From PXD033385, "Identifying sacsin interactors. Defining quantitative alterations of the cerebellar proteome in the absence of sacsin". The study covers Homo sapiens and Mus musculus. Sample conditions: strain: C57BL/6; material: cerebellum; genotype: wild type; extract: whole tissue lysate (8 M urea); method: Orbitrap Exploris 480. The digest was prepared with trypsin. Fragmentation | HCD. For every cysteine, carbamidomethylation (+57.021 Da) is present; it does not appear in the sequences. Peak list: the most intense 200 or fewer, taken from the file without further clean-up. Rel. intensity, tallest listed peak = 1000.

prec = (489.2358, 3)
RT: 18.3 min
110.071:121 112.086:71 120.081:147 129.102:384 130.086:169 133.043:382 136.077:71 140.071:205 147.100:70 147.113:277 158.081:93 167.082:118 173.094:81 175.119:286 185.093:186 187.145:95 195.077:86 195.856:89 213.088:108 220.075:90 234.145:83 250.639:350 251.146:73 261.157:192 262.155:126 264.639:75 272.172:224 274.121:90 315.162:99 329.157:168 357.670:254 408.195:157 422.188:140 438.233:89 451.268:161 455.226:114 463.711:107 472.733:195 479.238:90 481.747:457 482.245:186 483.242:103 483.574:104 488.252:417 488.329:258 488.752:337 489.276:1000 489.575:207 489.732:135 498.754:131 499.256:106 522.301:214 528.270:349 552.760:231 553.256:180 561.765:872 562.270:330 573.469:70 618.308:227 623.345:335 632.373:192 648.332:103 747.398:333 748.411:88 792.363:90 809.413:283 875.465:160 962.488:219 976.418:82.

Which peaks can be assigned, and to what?
- y(1), 147.11
- y(2), 234.15
- y(5), 632.37
- y(6), 747.40
- y(7), 875.47
- y(7) 2+, 438.23
- y(8), 962.49
- y(8) 2+, 481.75
- y(9) 2+, 561.77
- y(10) 2+, 618.31
- y(1)-H2O, 129.10
- y(1)-NH3, 130.09
- y(9)-H2O 2+, 552.76
- b(2)-H2O, 213.09
- Imm-R-NH3, 112.09
- Imm-C(cam), 133.04
- y(8) 2+ isotope, 482.25
- y(9) 2+ isotope, 562.27

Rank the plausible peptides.
ETICSQDERISK
Estimated confidence: 0.99
Another precursor seems to contribute: FRSHEGETAYIR, charge 3, m/z 489.24; its peaks: y(1) 175.12, y(3) 451.27, y(4) 522.30, b(4) 528.27, y(7) 809.41